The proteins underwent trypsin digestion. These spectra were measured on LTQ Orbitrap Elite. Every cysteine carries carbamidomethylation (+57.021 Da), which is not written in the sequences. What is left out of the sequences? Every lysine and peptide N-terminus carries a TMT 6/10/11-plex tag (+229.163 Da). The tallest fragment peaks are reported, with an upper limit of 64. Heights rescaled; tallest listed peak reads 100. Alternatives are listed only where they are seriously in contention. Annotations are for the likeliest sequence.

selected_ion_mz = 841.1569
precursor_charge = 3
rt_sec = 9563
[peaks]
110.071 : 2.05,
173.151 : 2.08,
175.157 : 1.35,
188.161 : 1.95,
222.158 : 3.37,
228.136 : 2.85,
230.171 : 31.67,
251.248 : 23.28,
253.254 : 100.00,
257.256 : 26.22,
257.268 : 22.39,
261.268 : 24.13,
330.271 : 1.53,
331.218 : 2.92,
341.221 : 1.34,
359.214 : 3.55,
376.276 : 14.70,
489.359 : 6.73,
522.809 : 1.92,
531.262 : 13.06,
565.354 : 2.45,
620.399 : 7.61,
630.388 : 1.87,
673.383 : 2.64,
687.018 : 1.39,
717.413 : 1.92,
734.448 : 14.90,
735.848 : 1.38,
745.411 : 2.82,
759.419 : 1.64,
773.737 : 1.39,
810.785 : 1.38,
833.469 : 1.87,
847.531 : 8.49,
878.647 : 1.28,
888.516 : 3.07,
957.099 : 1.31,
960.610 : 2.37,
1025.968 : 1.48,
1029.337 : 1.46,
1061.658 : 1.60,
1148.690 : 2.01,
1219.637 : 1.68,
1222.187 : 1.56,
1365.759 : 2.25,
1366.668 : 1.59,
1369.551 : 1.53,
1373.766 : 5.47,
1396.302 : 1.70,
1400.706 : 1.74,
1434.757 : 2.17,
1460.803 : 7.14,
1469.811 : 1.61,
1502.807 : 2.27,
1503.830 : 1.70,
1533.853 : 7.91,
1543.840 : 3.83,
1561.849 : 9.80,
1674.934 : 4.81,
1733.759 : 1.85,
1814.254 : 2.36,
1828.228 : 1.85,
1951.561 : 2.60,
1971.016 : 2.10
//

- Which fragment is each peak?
  tag ion 230.171; a1 331.218; int. LLN 341.221; b1 359.214; y1 376.276; y2 489.359; b6 2+ 522.809; b3 531.262; y3 620.399; y4-NH3 717.413; y4 734.448; y12-NH3 2+ 759.419; y5 847.531; b4 888.516; y6 960.610; y7 1061.658; y8 1148.690; b9 1373.766; b10 1460.803; a11 1533.853; b11-H2O 1543.840; b11 1561.849; b12 1674.934

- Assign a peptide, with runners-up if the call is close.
  EGDKVGLSESTLLNMLK
Confidence: 99%

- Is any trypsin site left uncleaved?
  1, located after K4.

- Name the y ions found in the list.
  y1, y2, y3, y4, y5, y6, y7 and y8.

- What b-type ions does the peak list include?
  b1, b3, b4, b6, b9, b10, b11 and b12.

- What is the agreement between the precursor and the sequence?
  Expected m/z 841.1553; deviation +1.9 ppm.